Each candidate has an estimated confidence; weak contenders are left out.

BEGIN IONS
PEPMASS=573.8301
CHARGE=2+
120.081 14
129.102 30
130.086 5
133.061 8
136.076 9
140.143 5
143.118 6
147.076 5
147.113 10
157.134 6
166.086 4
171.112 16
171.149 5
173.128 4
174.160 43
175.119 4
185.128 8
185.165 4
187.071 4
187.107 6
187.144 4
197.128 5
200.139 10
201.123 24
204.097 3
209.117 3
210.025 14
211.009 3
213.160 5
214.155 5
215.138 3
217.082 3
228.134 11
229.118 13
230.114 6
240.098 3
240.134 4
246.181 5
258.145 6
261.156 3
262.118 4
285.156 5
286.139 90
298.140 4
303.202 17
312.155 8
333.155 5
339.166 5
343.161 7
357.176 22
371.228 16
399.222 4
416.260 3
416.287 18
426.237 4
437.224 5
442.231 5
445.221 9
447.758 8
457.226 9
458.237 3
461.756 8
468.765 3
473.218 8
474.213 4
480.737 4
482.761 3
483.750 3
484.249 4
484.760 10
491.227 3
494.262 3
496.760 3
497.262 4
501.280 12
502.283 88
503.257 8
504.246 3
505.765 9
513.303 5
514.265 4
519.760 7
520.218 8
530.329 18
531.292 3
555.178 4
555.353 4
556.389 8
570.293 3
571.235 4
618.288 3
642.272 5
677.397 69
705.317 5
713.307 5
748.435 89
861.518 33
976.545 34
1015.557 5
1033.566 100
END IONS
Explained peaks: y1 147.113 | y2 246.181 | y3 303.202 | y4 416.287 | y5 530.329 | y6 677.397 | y7 748.435 | y8 861.518 | y9 976.545 | y10 1033.566 | b2 171.112 | b3 286.139 | b4 399.222 | y1-H2O 129.102 | y1-NH3 130.086 | y5-NH3 513.303 | y10-H2O 1015.557 | a2 143.118 | a3 258.145 | a4 371.228 | internal-LA-CO 157.134 | internal-LA 185.128 | internal-NL-CO 200.139 | internal-DL-CO 201.123 | internal-NL 228.134 | internal-DL 229.118 | internal-FN 262.118 | internal-NLG 285.156 | internal-AFN 333.155 | internal-GDLA 357.176 | imm. F 120.081
Peptide: IGDLAFNLGVK
Confidence in the match: secure
Chemical formula: C53H87N13O15
Theoretical neutral mass: 1145.6445 Da
Precursor mass error: +1.0 ppm
Cleavages seen: 10 of 10
Taxon: Candida parapsilosis
Specificity: one end was not made by the enzyme
Stretches of unproven order: none

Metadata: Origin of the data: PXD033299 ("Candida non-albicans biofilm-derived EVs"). Derived from Lodderomyces parapsilosis CDC317. Conditions of this sample: strain: CDC 317 (ATCC MYA-4646); material: biofilm-derived extracellular vesicles; medium: RPMI 1640; time: 48 h biofilm; setting: biofilm in roller bottles, 37 °C. Cleavage enzyme: trypsin. Measured on Q Exactive.